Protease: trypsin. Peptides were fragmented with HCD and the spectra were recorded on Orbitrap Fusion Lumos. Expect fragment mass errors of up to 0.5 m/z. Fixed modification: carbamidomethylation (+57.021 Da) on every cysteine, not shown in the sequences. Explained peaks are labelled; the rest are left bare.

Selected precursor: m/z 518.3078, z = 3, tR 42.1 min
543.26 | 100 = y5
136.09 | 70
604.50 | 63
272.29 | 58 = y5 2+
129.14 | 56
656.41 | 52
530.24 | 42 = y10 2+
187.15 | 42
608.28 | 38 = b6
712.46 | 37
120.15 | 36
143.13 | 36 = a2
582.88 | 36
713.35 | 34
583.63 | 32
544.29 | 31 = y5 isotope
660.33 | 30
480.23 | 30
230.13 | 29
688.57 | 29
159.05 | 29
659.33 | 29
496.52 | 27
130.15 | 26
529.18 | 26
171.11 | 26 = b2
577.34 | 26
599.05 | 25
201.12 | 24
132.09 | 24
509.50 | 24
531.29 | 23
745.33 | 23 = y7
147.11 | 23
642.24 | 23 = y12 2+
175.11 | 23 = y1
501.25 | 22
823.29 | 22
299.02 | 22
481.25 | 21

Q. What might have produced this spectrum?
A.
  AVVKPLLSTTPAEAR	99%

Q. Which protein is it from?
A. NADH dehydrogenase [ubiquinone] 1 alpha subcomplex subunit 6 (A0A913Y7S1), residues 13 to 27.

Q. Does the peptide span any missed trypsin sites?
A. No site was missed.

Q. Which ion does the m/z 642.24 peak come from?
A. m/z 642.24: y12 2+, the last 12 residues (KPLLSTTPAEAR), charge 2+.

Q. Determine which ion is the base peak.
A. m/z 543.26 is due to y5, that is, the last 5 residues (PAEAR), charge 1+.